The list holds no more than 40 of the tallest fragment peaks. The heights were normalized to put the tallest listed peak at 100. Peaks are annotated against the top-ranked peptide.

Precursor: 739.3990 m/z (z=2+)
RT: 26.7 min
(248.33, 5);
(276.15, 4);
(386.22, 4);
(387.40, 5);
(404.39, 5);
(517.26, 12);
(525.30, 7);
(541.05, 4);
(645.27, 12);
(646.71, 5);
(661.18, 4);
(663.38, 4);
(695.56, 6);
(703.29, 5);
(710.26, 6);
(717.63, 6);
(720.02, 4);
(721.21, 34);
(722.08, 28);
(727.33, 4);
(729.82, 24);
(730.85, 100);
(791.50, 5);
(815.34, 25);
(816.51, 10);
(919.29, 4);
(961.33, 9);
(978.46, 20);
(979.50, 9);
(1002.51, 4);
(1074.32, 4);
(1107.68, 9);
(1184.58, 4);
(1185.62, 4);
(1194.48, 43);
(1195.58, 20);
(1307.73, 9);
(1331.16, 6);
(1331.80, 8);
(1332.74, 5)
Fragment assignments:
ion	m/z
y2	276.15
y3-H2O	386.22
y3	404.39
y4	517.26
y5 or b5-H2O	645.27
b5	663.38
b6-NH3	703.29
y7 or b7-H2O	815.34
b8	961.33
y8	978.46
y8 M+1	979.50
y9	1107.68
b10-H2O	1184.58
y10	1194.48
y10 M+1	1195.58
y11	1307.73
b11	1331.80
b11 M+1	1332.74
What it could be:
#1 [+42.0106]-KLSEYGLQLQEK	0.90
Formula: C66H108N16O22; Calculated mass: 1476.7824 Da; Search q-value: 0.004; Precursor neutral mass: 1476.783 Da

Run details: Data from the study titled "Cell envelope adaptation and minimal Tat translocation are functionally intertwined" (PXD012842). Source species: Bacillus subtilis subsp. subtilis. Enzyme used for proteolysis: trypsin. Fragmentation by CID; spectra measured on LTQ Orbitrap. Fragment masses are of low resolution, good to about 0.5 m/z.